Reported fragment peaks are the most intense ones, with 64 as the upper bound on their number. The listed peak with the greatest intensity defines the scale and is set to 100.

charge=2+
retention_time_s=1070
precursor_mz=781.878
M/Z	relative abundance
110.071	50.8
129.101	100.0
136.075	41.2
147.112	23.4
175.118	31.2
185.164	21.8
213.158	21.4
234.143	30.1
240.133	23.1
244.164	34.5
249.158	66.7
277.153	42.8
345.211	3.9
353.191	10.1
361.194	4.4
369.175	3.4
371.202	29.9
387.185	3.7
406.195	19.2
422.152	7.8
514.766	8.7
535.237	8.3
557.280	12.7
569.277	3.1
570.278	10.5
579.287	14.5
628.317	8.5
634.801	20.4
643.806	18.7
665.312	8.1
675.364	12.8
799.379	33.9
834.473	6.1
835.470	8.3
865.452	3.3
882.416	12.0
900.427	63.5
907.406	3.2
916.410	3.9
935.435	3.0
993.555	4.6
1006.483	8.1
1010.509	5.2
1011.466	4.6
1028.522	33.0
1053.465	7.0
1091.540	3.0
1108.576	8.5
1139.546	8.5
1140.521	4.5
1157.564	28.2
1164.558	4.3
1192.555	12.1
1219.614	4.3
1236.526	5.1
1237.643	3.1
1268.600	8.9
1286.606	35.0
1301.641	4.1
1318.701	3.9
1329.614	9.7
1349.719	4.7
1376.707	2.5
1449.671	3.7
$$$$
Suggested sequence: LYEEKTGNAWHSK
How sure: 0.99
PTMs: none; Elemental formula: C70H103N19O22; Share of listed intensity explained: 77%; Bonds covered: 11 of 12; Protein match: Poly [ADP-ribose] polymerase 1 (PARP1, P09874); Species: Homo sapiens; Precursor neutral mass: 1561.741 Da; Stretches of unproven order: G7-N8
Marked peaks:
* 129.101 = y(1)-H2O
* 249.158 = a(2)
* 900.427 = y(8)
* 110.071 = imm H
* 277.153 = b(2)
* 136.075 = imm Y
* 1286.606 = y(11)
* 799.379 = y(7)
* 1028.522 = y(9)
* 234.143 = y(2)
* 371.202 = y(3)
* 1157.564 = y(10)
* 147.112 = y(1)
* 634.801 = y(11)-H2O^2
* 406.195 = b(3)
* 643.806 = y(11)^2
* 579.287 = y(10)^2
* 557.280 = y(4)
* 1192.555 = b(10)
* 882.416 = y(8)-H2O
* 570.278 = y(10)-H2O^2
* 353.191 = y(3)-H2O
* 1329.614 = b(11)
* 1268.600 = y(11)-H2O
* 514.766 = y(9)^2
* 628.317 = y(5)
* 1139.546 = y(10)-H2O
* 535.237 = b(4)
* 665.312 = b(11)^2
* 1006.483 = b(9)
* 422.152 = internal YEE
* 1010.509 = y(9)-H2O
* 1164.558 = a(10)
* 387.185 = internal EEK
* 1449.671 = y(12)
* 369.175 = internal EEK-H2O
* 935.435 = b(8)

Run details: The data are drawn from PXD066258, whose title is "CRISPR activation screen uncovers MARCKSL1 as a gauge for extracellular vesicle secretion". The sample under study is from Homo sapiens. Enzyme used for proteolysis: trypsin. The fragments were produced by HCD.